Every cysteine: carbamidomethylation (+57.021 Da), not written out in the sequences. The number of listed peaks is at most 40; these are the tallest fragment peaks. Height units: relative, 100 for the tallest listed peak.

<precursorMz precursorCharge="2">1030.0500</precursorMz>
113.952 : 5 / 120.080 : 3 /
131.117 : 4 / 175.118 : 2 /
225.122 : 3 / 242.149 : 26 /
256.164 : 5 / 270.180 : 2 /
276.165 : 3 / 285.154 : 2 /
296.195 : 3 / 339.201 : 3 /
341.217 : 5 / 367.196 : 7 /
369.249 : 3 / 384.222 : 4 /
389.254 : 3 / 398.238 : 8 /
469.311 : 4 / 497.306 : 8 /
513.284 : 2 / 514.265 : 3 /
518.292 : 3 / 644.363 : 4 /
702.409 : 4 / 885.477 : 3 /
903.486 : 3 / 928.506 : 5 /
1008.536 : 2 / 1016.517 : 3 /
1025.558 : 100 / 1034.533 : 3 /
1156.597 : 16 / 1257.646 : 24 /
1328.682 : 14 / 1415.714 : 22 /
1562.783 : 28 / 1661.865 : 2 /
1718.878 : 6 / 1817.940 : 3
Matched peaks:
175.12 → y(1)
276.17 → y(2)
389.25 → y(3)
518.29 → y(4)
702.41 → y(6)
928.51 → y(8)
1025.56 → y(9)
513.28 → y(9)²⁺
1156.60 → y(10)
1257.65 → y(11)
1328.68 → y(12)
1415.71 → y(13)
1562.78 → y(14)
1661.87 → y(15)
1718.88 → y(16)
1817.94 → y(17)
242.15 → b(2)
341.22 → b(3)
398.24 → b(4)
497.31 → b(5)
903.49 → b(9)
1034.53 → b(10)
1008.54 → y(9)-NH3
225.12 → b(2)-NH3
885.48 → b(9)-H2O
1016.52 → b(10)-H2O
469.31 → a(5)
256.16 → VGV internal
285.15 → QVG internal
384.22 → QVGV internal
120.08 → F immonium
Suggested sequence: LQVGVFSATMPPEALEITR - very high, 99%
Molecular formula: C92H151N23O28S
Calculated monoisotopic mass: 2058.0820 Da
Explained intensity: 90%
From protein: RNA helicase (AXG93_3661s1020, A0A176VKJ8)
Residues: 262-280

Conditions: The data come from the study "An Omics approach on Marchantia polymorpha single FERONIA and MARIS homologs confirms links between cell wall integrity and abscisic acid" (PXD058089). The specimen is from Marchantia polymorpha. Sample conditions: run type: fraction series; material: thallus with rhizoids; pooled conditions: Tak-1, Tak-2, Mpfer-1, Mpmri-1; extract: strong cation exchange fractionation; fraction: SCX fraction 7. The digestion used trypsin. Acquisition: HCD on Q Exactive Plus.